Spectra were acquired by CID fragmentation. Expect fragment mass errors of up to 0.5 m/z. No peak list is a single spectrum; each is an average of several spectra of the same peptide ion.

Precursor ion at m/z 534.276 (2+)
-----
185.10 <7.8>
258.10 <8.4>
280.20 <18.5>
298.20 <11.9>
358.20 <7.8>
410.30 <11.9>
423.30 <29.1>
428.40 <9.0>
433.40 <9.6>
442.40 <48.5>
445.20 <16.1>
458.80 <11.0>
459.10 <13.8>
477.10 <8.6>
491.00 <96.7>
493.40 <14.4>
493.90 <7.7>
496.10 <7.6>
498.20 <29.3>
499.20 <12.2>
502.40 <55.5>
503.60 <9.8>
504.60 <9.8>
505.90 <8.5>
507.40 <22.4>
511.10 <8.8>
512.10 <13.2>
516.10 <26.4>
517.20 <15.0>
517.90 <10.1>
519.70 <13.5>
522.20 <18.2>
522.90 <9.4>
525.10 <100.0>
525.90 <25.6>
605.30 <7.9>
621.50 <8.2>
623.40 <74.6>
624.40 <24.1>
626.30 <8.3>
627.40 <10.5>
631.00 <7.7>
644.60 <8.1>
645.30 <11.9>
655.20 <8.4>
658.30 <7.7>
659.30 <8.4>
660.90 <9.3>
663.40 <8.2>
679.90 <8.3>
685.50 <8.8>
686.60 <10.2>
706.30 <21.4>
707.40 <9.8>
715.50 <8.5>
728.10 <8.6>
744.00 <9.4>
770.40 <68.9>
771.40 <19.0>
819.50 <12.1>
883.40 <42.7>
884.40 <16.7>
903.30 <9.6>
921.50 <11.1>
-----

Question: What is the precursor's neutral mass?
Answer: In daltons, 1066.537, from (m/z − 1.00728) × 2.

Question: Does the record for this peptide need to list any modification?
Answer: Yes, it is modified: oxidation on M4.

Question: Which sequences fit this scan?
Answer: SPLM[+15.9949]SLFEK (confident)

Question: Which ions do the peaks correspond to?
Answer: 423.30 y3 | 623.40 y5 | 770.40 y6 | 883.40 y7 | 442.40 y7++ | 491.00 y8++ | 185.10 b2 | 298.20 b3 | 445.20 b4 | 645.30 b6 | 921.50 b8 | 605.30 y5-H2O | 280.20 b3-H2O | 627.40 b6-H2O | 525.10 p-H2O++ | 624.40 y5 M+1 | 771.40 y6 M+1 | 884.40 y7 M+1

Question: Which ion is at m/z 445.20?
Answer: The m/z 445.20 peak is b4, meaning the first 4 residues (SPLM), charge 1+.

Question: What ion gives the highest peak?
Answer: The peak at m/z 525.10 is p-H2O++: the whole peptide after loss of water.

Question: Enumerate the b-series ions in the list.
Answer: b2, b3, b4, b6 and b8.

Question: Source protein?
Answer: Probable secretory pathway GDP dissociation inhibitor 1 (gdi1, Q10305), residues 128 to 136.